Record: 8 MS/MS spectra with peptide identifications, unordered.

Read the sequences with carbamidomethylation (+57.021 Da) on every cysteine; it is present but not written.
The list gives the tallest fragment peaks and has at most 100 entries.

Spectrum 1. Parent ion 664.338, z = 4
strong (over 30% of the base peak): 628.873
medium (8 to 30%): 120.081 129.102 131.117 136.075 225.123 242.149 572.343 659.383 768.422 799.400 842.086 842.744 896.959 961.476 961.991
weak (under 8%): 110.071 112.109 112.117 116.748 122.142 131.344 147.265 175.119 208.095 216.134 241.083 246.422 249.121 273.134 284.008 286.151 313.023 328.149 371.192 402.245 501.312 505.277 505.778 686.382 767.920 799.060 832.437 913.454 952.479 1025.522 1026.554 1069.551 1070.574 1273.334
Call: LQEFSKEEEYDIRTQVSAVVQR
Certainty: 99%
What each peak is: 175.119 -> y1; 402.245 -> y3; 501.312 -> y4; 572.343 -> y5; 659.383 -> y6; 628.873 -> y11²⁺; 686.382 -> y12²⁺; 767.920 -> y13²⁺; 832.437 -> y14²⁺; 896.959 -> y15²⁺; 961.476 -> y16²⁺; 1025.522 -> y17²⁺; 242.149 -> b2; 371.192 -> b3; 286.151 -> y2-NH3; 952.479 -> y16-H2O²⁺; 225.123 -> b2-NH3; 216.134 -> SK internal; 120.081 -> immonium F; 136.075 -> immonium Y

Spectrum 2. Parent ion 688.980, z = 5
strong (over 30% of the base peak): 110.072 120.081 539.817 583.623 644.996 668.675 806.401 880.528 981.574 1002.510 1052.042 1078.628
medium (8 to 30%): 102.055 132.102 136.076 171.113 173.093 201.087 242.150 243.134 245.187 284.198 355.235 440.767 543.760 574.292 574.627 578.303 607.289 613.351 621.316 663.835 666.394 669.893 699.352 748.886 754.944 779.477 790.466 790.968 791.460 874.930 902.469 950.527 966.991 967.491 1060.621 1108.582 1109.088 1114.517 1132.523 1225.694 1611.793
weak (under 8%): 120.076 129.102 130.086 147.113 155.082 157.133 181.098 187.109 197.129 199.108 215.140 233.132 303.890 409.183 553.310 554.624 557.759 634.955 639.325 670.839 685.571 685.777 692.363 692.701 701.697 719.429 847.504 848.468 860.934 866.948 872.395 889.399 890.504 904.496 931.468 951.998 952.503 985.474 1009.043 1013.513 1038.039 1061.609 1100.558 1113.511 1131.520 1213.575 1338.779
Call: AEAHFERSWVLAVDHLAAVLFPTTLIRSYK
Certainty: 99%
What each peak is: 147.113 -> y1; 199.108 -> y3²⁺; 553.310 -> y4; 666.394 -> y5; 779.477 -> y6; 880.528 -> y7; 440.767 -> y7²⁺; 981.574 -> y8; 1078.628 -> y9; 539.817 -> y9²⁺; 1225.694 -> y10; 613.351 -> y10²⁺; 1338.779 -> y11; 669.893 -> y11²⁺; 719.429 -> y12²⁺; 754.944 -> y13²⁺; 790.466 -> y14²⁺; 201.087 -> b2; 409.183 -> b4; 1114.517 -> b9; 557.759 -> b9²⁺; 1213.575 -> b10; 607.289 -> b10²⁺; 663.835 -> b11²⁺; 699.352 -> b12²⁺; 748.886 -> b13²⁺; 1611.793 -> b14; 806.401 -> b14²⁺; 874.930 -> b15²⁺; 583.623 -> b15³⁺; 931.468 -> b16²⁺; 621.316 -> b16³⁺; 966.991 -> b17²⁺; 644.996 -> b17³⁺; 1002.510 -> b18²⁺; 668.675 -> b18³⁺; 1052.042 -> b19²⁺; 701.697 -> b19³⁺; 1108.582 -> b20²⁺; 129.102 -> y1-H2O; 130.086 -> y1-NH3; 1060.621 -> y9-H2O; 1061.609 -> y9-NH3; 173.093 -> a2; 685.571 -> p-NH3⁵⁺; 171.113 -> AV internal; 197.129 -> TL-H2O internal; 215.140 -> TL internal; 242.150 -> AAV internal; 284.198 -> VLA internal; 355.235 -> LAAV internal; 102.055 -> immonium E; 110.072 -> immonium H; 120.081 -> immonium F; 136.076 -> immonium Y; 685.777 -> p-NH3⁵⁺ 13C; 790.968 -> y14²⁺ 13C; 967.491 -> b17²⁺ 13C; 1109.088 -> b20²⁺ 13C

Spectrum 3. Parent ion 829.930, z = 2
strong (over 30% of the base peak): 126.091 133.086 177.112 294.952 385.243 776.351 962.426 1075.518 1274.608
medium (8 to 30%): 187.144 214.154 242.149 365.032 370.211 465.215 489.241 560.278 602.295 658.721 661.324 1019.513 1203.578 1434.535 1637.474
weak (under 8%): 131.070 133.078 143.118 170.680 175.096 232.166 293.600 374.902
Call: [Acetyl]-TIKAQIWDTAGQER
Certainty: 95%
What each peak is: 489.241 -> y4; 560.278 -> y5; 661.324 -> y6; 776.351 -> y7; 962.426 -> y8; 1075.518 -> y9; 1203.578 -> y10; 602.295 -> y10²⁺; 1274.608 -> y11; 385.243 -> b3; 214.154 -> QI-CO internal; 242.149 -> QI internal

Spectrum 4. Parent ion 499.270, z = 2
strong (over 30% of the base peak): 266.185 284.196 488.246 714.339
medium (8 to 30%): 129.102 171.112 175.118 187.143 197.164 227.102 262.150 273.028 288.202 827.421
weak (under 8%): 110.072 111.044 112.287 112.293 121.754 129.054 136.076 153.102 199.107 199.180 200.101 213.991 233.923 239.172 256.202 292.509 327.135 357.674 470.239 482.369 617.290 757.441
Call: [Acetyl]-KLPEPESR
Certainty: 90%
What each peak is: 175.118 -> y1; 262.150 -> y2; 488.246 -> y4; 617.290 -> y5; 714.339 -> y6; 357.674 -> y6²⁺; 827.421 -> y7; 171.112 -> b1; 284.196 -> b2; 470.239 -> y4-H2O; 266.185 -> b2-H2O; 256.202 -> a2; 199.107 -> PE-CO internal; 227.102 -> PE internal

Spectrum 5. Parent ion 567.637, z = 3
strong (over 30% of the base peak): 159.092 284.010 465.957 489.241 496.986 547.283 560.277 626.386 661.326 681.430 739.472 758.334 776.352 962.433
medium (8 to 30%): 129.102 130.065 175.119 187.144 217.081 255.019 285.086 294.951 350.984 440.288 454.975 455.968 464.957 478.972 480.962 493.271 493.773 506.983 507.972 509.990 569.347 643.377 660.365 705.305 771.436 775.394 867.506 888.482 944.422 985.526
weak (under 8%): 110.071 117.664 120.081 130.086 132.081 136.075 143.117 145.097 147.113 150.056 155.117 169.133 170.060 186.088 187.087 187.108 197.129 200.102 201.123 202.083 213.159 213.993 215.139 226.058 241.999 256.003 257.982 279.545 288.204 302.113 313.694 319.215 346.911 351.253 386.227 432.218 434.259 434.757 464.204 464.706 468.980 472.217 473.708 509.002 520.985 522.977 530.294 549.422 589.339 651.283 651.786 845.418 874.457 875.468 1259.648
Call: RVKLQ[Deamidated]IWDTAGQER
Certainty: 90%
What each peak is: 175.119 -> y1; 432.218 -> y3; 489.241 -> y4; 560.277 -> y5; 661.326 -> y6; 776.352 -> y7; 962.433 -> y8; 472.217 -> y4-NH3; 944.422 -> y8-H2O; 120.081 -> b2-NH3²⁺; 159.092 -> immonium W

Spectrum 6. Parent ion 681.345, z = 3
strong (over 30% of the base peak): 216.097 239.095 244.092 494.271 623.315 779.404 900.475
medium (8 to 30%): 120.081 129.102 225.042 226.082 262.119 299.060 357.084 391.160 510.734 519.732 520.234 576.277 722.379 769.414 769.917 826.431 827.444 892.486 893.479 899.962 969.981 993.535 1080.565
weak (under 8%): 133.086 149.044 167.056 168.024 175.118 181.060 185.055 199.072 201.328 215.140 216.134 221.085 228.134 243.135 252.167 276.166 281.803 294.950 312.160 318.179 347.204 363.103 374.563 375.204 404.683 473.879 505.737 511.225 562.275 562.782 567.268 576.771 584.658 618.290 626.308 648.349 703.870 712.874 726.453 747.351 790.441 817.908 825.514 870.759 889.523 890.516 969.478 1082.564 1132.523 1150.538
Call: NEFNLESKSTIGVEFATR
Certainty: 99%
What each peak is: 175.118 -> y1; 276.166 -> y2; 347.204 -> y3; 494.271 -> y4; 623.315 -> y5; 312.160 -> y5²⁺; 722.379 -> y6; 779.404 -> y7; 892.486 -> y8; 993.535 -> y9; 1080.565 -> y10; 648.349 -> y12²⁺; 712.874 -> y13²⁺; 769.414 -> y14²⁺; 826.431 -> y15²⁺; 899.962 -> y16²⁺; 244.092 -> b2; 391.160 -> b3; 618.290 -> b5; 1150.538 -> b10; 703.870 -> y13-H2O²⁺; 226.082 -> b2-H2O; 1132.523 -> b10-H2O; 216.097 -> a2; 215.140 -> TI internal; 216.134 -> SK internal; 228.134 -> NL internal; 243.135 -> LE internal; 262.119 -> FN internal; 375.204 -> FNL internal; 120.081 -> immonium F; 769.917 -> y14²⁺ 13C

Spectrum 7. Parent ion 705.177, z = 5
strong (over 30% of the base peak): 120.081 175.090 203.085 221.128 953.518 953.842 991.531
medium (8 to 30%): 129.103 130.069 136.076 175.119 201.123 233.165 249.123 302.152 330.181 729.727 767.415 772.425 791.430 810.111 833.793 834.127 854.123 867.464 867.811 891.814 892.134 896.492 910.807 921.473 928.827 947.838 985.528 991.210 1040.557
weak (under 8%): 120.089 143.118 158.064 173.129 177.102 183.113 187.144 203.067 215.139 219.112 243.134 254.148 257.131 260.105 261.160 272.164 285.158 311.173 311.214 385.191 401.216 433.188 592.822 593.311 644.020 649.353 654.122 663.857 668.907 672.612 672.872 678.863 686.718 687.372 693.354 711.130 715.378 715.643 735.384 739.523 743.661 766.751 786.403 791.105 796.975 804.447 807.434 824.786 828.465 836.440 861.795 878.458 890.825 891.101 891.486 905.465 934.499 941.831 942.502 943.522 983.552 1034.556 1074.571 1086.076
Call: MAVTFIGNSTAIQELFKRISEQFTAMFRRK with an M+1 precursor
Certainty: 85%
Next best: something unlisted (prob. 15%)
What each peak is: 592.822 -> y9²⁺; 686.718 -> y16³⁺; 729.727 -> y17³⁺; 772.425 -> y18³⁺; 810.111 -> y19³⁺; 833.793 -> y20³⁺; 867.464 -> y21³⁺; 896.492 -> y22³⁺; 934.499 -> y23³⁺; 953.518 -> y24³⁺; 991.210 -> y25³⁺; 203.085 -> b2; 302.152 -> b3; 928.827 -> b25³⁺; 129.103 -> y1-H2O; 791.430 -> y6-NH3; 891.486 -> y7-H2O; 385.191 -> b4-H2O; 175.090 -> a2; 285.158 -> IGN internal; 120.081 -> immonium F; 834.127 -> y20³⁺ 13C

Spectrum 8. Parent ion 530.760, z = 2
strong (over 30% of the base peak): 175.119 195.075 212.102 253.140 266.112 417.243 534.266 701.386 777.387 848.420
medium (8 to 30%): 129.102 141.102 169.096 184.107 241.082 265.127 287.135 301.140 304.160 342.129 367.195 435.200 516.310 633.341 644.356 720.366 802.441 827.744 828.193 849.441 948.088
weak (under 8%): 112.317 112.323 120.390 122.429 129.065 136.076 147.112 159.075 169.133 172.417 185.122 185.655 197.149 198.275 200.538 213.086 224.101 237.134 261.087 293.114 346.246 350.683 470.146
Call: NPAGSVVMER with an M+1 precursor
Certainty: 85%
Next best: something unlisted (prob. 15%)
What each peak is: 175.119 -> y1; 304.160 -> y2; 435.200 -> y3; 534.266 -> y4; 633.341 -> y5; 720.366 -> y6; 777.387 -> y7; 848.420 -> y8; 212.102 -> b2; 287.135 -> y2-NH3; 195.075 -> b2-NH3; 265.127 -> b3-H2O; 266.112 -> b3-NH3; 184.107 -> a2; 129.065 -> AG internal; 141.102 -> PA-CO internal; 169.096 -> PA internal; 261.087 -> ME internal

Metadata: In terms of species, the sample is from Homo sapiens. Enzymatic digestion was performed using trypsin. Fragmented using HCD.